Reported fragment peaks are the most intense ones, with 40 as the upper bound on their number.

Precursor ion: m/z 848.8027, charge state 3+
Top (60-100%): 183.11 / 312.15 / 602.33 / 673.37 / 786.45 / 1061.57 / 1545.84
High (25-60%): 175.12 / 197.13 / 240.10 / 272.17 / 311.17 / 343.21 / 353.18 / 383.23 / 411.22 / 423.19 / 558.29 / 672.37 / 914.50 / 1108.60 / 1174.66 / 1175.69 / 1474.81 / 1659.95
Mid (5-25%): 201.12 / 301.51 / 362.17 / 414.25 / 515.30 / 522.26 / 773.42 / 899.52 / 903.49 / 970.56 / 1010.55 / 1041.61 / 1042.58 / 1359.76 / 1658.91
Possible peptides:
* VTQPVDVFIADK(+57.02)LFQLASTAAPR (prob. 85%)
* VTQPVDVFIAD(+57.02)KLFQLASTAAPR (prob. 5%)
The fragments leave the site open.
Chemical formula: C116H186N30O34
Mass error: +4.5 ppm
Matched intensity: 79%
Cleavages seen: 19 of 22
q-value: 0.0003
From protein: 2-C-methyl-D-erythritol 4-phosphate cytidylyltransferase (ispD, A0ABY6I547)
Taxon: Streptomyces peucetius
Precursor neutral mass: 2543.386 Da
Order taken from the database: V1-T2, P4-V5, D6-V7
Matched peaks (best match): 175.12 is y1; 272.17 is y2; 343.21 is y3; 414.25 is y4; 515.30 is y5; 602.33 is y6; 673.37 is y7; 786.45 is y8; 914.50 is y9; 1061.57 is y10; 1174.66 is y11; 1359.76 is y12; 1474.81 is y13; 1545.84 is y14; 773.42 is y14^2+; 1658.91 is y15; 903.49 is y16^2+; 1010.55 is y18^2+; 1108.60 is y20^2+; 201.12 is b2; 183.11 is b2-18; 311.17 is b3-18; 312.15 is b3-17; 197.13 is internal PV; 362.17 is internal DVF; 411.22 is internal PVDV; 558.29 is internal PVDVF

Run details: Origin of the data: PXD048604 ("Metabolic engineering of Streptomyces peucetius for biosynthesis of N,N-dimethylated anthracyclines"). Organism: Streptomyces peucetius subsp. caesius. Enzyme used for proteolysis: trypsin. Fragment spectra were generated by HCD and measured on Q Exactive HF.